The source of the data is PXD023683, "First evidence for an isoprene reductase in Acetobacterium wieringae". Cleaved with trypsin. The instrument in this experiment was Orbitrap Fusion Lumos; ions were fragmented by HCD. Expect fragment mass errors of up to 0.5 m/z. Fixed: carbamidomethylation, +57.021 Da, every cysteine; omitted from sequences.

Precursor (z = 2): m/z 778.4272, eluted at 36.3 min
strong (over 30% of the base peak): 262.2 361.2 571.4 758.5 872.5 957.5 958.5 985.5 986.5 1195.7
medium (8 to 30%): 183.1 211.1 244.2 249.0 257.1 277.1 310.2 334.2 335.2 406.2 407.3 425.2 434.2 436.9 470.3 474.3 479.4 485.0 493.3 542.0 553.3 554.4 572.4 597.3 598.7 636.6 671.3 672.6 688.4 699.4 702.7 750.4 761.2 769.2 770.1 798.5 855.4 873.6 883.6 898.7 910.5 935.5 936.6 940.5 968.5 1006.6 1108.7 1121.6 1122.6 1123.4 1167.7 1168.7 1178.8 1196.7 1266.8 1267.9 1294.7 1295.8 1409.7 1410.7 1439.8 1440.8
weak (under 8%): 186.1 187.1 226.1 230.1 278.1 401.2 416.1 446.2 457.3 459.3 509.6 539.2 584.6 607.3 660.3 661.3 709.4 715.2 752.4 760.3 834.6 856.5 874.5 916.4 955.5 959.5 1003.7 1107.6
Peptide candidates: {"RPELFDNIPLVDK": "99%"}
Theoretical neutral mass: 1554.8406 Da | Mass error: -0.5 ppm | Share of listed intensity explained: 47% | Residues the ladder does not order: R1-D6
Peak labels: b8 (985.5), b7 (872.5), a8 (957.5), y5 (571.4), b10 (1195.7), b6 (758.5), b8 isotope (986.5), y2 (262.2), y3 (361.2), b7 isotope (873.6), b10 isotope (1196.7), b12 (1409.7), b9^2+ (542.0), b11 (1294.7), y5 isotope (572.4), b12 isotope (1410.7), a11 (1266.8), b8-NH3 (968.5), b7^2+ (436.9), a10 (1167.7), y7 (798.5), b7-NH3 (855.4), y4 (474.3), a2 (226.1)